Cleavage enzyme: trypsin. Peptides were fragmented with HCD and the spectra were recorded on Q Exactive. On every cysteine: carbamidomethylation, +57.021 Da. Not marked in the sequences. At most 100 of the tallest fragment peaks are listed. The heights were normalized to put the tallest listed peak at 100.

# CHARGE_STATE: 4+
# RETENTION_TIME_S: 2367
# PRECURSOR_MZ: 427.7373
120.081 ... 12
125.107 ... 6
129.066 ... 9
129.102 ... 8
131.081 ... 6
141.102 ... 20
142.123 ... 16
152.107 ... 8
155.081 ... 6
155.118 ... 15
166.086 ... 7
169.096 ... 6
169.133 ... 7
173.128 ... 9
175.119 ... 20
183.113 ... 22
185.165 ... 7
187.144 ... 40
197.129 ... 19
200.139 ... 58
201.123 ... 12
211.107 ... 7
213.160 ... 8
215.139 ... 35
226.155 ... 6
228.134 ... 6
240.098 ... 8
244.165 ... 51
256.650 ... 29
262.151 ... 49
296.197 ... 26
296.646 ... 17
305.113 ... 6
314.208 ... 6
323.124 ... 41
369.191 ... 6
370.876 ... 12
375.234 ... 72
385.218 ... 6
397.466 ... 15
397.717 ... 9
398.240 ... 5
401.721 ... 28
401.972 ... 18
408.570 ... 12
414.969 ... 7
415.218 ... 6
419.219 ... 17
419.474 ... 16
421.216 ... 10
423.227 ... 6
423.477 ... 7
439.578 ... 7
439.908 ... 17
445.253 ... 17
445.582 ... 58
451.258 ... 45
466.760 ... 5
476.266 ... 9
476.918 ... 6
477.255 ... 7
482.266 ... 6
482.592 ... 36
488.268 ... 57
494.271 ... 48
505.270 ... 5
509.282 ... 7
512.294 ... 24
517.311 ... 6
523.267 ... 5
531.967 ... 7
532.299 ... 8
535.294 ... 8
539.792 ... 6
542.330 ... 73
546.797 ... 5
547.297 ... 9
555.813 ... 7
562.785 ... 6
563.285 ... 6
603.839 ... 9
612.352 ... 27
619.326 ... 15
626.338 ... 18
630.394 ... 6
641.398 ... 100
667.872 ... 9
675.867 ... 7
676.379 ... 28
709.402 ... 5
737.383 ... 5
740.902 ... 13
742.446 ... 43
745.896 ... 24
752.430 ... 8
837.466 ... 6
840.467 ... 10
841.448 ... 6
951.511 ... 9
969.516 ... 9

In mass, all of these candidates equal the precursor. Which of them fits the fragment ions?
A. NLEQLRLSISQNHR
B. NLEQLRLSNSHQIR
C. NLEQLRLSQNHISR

Choice C (NLEQLRLSQNHISR). Ion types: b and y; matched: 12 for A, 12 for B and 17 for C.

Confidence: 99%
Assignments: 175.12: y1; 200.14: a2; 211.11: b2-NH3; 228.13: b2; 256.65: y4²⁺; 262.15: y2; 369.19: y6-NH3²⁺; 370.88: y9³⁺; 375.23: y3; 408.57: y10³⁺; 421.22: y7²⁺; 423.48: prec-NH3⁴⁺; 451.26: y11³⁺; 494.27: y12³⁺; 512.29: y4; 531.97: y13³⁺; 532.30: y13³⁺ iso1; 547.30: y9-NH3²⁺; 555.81: y9²⁺; 603.84: y10-NH3²⁺; 612.35: y10²⁺; 626.34: y5; 667.87: y11-NH3²⁺; 676.38: y11²⁺; 740.90: y12²⁺